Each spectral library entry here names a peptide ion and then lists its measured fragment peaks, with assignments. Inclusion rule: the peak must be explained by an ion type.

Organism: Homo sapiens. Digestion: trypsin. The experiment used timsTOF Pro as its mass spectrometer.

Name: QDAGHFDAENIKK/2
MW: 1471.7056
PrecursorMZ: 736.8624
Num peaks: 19
275.209 64 y2
492.189 69 b5-NH3
509.212 82 b5
534.215 74 b10-H2O 2+
551.285 45 y9 2+
615.313 164 y11 2+
727.858 520 parent-H2O 2+
728.350 999 parent-NH3 2+
753.298 53 b7-H2O
754.281 57 b7-NH3
771.305 42 b7
817.440 94 y7
842.337 62 b8
953.371 58 b9-H2O
964.509 224 y8
1068.405 92 b10-NH3
1085.419 62 b10
1198.513 101 b11
1229.621 42 y11
Confidence in the match: 99%

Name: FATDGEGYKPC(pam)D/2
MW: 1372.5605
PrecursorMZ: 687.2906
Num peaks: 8
405.144 280 y3
533.240 302 y4
678.279 396 b7
696.297 255 y5
753.324 999 y6
939.386 399 y8
1054.411 594 y9
1155.460 542 y10
Confidence in the match: 99%